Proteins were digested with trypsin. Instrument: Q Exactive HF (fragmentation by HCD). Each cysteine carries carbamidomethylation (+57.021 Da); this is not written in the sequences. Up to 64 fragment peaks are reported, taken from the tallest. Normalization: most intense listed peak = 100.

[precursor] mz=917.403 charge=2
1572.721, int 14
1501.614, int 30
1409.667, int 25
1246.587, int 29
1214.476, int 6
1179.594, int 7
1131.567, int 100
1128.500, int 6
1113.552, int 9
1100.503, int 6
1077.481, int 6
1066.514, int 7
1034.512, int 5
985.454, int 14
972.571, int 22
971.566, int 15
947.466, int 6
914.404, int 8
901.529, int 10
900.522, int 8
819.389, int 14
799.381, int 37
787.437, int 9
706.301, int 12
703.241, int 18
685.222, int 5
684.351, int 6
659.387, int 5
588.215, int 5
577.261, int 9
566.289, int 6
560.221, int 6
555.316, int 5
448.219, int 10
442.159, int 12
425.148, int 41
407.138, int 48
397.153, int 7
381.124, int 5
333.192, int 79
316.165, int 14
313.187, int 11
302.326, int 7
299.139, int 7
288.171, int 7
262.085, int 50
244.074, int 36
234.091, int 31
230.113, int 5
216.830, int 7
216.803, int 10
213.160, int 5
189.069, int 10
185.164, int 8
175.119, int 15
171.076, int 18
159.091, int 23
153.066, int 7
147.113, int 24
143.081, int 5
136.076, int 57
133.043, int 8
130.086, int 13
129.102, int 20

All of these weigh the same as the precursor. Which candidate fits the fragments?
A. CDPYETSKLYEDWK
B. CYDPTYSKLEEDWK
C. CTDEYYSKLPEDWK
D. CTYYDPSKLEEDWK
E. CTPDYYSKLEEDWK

D (CTYYDPSKLEEDWK). Matched b and y ions: 5 for A, 10 for B, 7 for C, 18 for D and 12 for E.

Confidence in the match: very strong, 99%
Ions assigned:
129.102	y(1)-H2O
130.086	y(1)-NH3
133.043	a(1)
136.076	Y immonium
147.113	y(1)
159.091	W immonium
234.091	a(2)
244.074	b(2)-H2O
262.085	b(2)
313.187	PSK internal
316.165	y(2)-NH3
333.192	y(2)
397.153	a(3)
407.138	b(3)-H2O
425.148	b(3)
442.159	YYD internal
448.219	y(3)
555.316	PSKLE internal
560.221	a(4)
566.289	y(9) 2+
577.261	y(4)
588.215	b(4)
684.351	PSKLEE internal
685.222	b(5)-H2O
703.241	b(5)
706.301	y(5)
819.389	y(6)
1034.512	y(8)
1100.503	a(9)
1113.552	y(9)-H2O
1128.500	b(9)
1131.567	y(9)
1246.587	y(10)
1409.667	y(11)
1501.614	b(12)
1572.721	y(12)